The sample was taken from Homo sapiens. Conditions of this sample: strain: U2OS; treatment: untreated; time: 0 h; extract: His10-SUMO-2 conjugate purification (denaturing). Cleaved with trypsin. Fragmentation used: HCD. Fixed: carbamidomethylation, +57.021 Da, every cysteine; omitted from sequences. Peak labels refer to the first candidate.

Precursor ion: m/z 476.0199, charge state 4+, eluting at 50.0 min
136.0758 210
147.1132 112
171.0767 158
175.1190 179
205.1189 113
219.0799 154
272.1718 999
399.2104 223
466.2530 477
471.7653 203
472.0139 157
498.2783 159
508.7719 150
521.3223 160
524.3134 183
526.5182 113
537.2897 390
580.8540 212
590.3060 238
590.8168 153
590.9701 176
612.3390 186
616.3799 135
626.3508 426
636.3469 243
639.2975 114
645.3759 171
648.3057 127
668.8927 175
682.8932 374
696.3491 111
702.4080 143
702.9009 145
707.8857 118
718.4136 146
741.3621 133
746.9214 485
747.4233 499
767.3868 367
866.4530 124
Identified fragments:
- y_1, 175.1190
- y_3^2, 205.1189
- y_2, 272.1718
- b_3, 399.2104
- y_4, 466.2530
- precursor-17^4, 471.7653
- precursor-17^4 M+1, 472.0139
- b_4, 498.2783
- y_10^2, 524.3134
- y_5, 537.2897
- y_11^2, 580.8540
- b_11^2, 626.3508
- y_12^2, 645.3759
- b_12^2, 682.8932
- b_13^2, 718.4136
- b_6, 741.3621
- b_14^2, 746.9214
- b_14^2 M+1, 747.4233
Ranking:
  NRQVNELVRAALAGHPR | confident, 99%
Mods: none
Molecular formula: C80H137N31O23
Calculated mass: 1900.0504 Da
Error: +0.1 ppm
Intensity explained: 61%
Protein: Platelet-activating factor acetylhydrolase IB subunit alpha1 (PAFAH1B3, Q15102)
Position in protein: 152-168